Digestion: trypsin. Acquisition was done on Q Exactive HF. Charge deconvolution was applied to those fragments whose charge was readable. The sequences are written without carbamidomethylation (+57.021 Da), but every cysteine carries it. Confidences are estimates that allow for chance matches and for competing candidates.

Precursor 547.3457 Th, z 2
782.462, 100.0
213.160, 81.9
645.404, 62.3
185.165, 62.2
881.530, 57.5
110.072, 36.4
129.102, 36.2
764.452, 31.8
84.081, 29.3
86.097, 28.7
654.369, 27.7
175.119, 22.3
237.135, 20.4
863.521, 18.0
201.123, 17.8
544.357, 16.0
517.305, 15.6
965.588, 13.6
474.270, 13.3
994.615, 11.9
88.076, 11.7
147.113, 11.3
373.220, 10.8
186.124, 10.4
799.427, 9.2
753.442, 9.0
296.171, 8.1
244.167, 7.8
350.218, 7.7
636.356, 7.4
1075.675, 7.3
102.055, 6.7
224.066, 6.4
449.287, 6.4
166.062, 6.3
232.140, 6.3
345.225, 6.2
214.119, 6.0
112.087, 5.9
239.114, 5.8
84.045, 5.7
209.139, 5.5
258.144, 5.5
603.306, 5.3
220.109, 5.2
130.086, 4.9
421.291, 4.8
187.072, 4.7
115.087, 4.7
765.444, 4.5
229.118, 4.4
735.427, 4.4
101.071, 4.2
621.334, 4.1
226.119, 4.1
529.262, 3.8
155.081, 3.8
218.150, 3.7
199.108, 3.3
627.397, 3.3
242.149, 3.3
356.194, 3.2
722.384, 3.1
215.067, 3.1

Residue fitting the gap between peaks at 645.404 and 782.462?
It works out to 137.058, which fits histidine (H) (residue mass 137.059).

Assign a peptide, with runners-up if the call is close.
VLVHTQIRK
Estimated confidence: secure, 99%

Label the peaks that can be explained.
y1 147.113
y4 544.357
y5 645.404
y6 782.462
y7 881.530
y8 994.615
b2 213.160
b4 449.287
y1-H2O 129.102
y1-NH3 130.086
y5-H2O 627.397
y6-H2O 764.452
y7-H2O 863.521
a2 185.165
a4 421.291
VH-CO internal 209.139
VH internal 237.135
HT internal 239.114
QI internal 242.149
LVH internal 350.218
imm Q-NH3 84.045
imm K-NH3 84.081
imm L/I 86.097
imm Q 101.071
imm H 110.072
imm R-NH3 112.087